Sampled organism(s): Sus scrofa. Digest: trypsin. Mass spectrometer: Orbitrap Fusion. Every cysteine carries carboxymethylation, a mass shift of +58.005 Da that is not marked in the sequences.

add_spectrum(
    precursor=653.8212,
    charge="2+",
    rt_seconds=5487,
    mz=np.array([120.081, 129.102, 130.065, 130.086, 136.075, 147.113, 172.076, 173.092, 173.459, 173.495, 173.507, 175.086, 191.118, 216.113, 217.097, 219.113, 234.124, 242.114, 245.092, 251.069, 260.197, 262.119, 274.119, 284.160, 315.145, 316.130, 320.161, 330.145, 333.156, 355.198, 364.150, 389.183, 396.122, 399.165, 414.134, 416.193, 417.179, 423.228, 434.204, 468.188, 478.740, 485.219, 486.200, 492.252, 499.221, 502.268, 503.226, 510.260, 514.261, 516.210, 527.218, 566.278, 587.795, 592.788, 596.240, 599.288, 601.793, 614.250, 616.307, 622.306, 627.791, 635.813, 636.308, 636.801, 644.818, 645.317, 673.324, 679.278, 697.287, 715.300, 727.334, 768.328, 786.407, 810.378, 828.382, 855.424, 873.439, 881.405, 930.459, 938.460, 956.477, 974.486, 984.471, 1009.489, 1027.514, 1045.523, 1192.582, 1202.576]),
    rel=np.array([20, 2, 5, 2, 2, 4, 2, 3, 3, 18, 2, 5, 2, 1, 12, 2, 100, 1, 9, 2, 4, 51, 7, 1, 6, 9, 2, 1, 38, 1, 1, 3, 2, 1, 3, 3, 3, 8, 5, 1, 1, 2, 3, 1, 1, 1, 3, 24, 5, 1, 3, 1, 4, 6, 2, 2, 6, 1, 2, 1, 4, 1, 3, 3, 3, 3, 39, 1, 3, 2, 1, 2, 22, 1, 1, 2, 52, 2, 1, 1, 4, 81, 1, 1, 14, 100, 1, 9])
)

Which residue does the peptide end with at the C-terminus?
Lysine [K].

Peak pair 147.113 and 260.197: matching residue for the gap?
The gap is 113.084, which matches leucine or isoleucine (L/I), residue mass 113.084.

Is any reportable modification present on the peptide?
The answer is yes: dioxidation on M9.

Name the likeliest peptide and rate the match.
NFATSLYSM[+31.9898]IK - 90%

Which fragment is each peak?
147.113: y1, 260.197: y2, 423.228: y3, 510.260: y4, 673.324: y5, 786.407: y6, 873.439: y7, 974.486: y8, 1045.523: y9, 1192.582: y10, 262.119: b2, 333.156: b3, 434.204: b4, 129.102: y1-H2O, 130.086: y1-NH3, 492.252: y4-H2O, 855.424: y7-H2O, 956.477: y8-H2O, 478.740: y8-H2O²⁺, 1027.514: y9-H2O, 514.261: y9-H2O²⁺, 587.795: y10-H2O²⁺, 245.092: b2-NH3, 315.145: b3-H2O, 316.130: b3-NH3, 416.193: b4-H2O, 417.179: b4-NH3, 503.226: b5-H2O, 616.307: b6-H2O, 234.124: a2, 644.818: prec-H2O²⁺, 173.092: internal AT, 191.118: internal FA-CO, 219.113: internal FA, 251.069: internal SM[+31.9898], 320.161: internal FAT, 396.122: internal YSM[+31.9898]-H2O, 414.134: internal YSM[+31.9898], 527.218: internal LYSM[+31.9898], 120.081: imm(F), 136.075: imm(Y), 645.317: prec-H2O²⁺ isotope

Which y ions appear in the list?
y1, y2, y3, y4, y5, y6, y7, y8, y9 and y10.

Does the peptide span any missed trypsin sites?
None.